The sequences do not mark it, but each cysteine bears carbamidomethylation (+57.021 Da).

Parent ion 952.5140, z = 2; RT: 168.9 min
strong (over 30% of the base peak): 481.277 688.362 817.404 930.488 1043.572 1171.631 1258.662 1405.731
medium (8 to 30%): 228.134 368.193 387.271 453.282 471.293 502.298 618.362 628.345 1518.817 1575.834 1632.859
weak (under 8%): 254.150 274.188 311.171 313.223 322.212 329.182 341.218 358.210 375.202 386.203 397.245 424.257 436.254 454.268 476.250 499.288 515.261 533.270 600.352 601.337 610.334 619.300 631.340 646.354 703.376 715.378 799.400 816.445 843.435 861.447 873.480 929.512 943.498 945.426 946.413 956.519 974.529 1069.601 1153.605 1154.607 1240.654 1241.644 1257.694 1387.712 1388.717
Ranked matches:
  GTLGGLFSQILQ[+0.9840]GEDIVR - confident, 99%
Calculated mass: 1903.0051 Da
Mass error: +4.4 ppm
Intensity explained: 90%
Bonds covered: 15 of 17
Protein: Apoptosis inhibitor 5 (API5, Q9BZZ5)
Location: 131-148
Ions assigned:
274.19: y(2)
387.27: y(3)
502.30: y(4)
631.34: y(5)
688.36: y(6)
817.40: y(7)
930.49: y(8)
1043.57: y(9)
1171.63: y(10)
1258.66: y(11)
1405.73: y(12)
703.38: y(12)^2+
1518.82: y(13)
1575.83: y(14)
1632.86: y(15)
873.48: y(16)^2+
329.18: b(4)
386.20: b(5)
499.29: b(6)
646.35: b(7)
861.45: b(9)
974.53: b(10)
799.40: y(7)-H2O
1154.61: y(10)-NH3
1240.65: y(11)-H2O
1241.64: y(11)-NH3
1387.71: y(12)-H2O
1388.72: y(12)-NH3
254.15: b(3)-H2O
311.17: b(4)-H2O
368.19: b(5)-H2O
481.28: b(6)-H2O
628.35: b(7)-H2O
715.38: b(8)-H2O
843.44: b(9)-H2O
956.52: b(10)-H2O
1069.60: b(11)-H2O
358.21: a(5)
471.29: a(6)
618.36: a(7)
943.50: p-H2O^2+
228.13: int. LGG
341.22: int. LGGL
375.20: int. GGLF
476.25: int. LFSQ

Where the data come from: Sample species: Homo sapiens. Experimental condition: run type: fraction series; material: cell lysate tryptic digest; method: 2D SCX-RP UHPLC-MS/MS, long gradients; fraction: SCX 20 mM salt step. Protease for the digest: trypsin. The peptide ions were fragmented by HCD.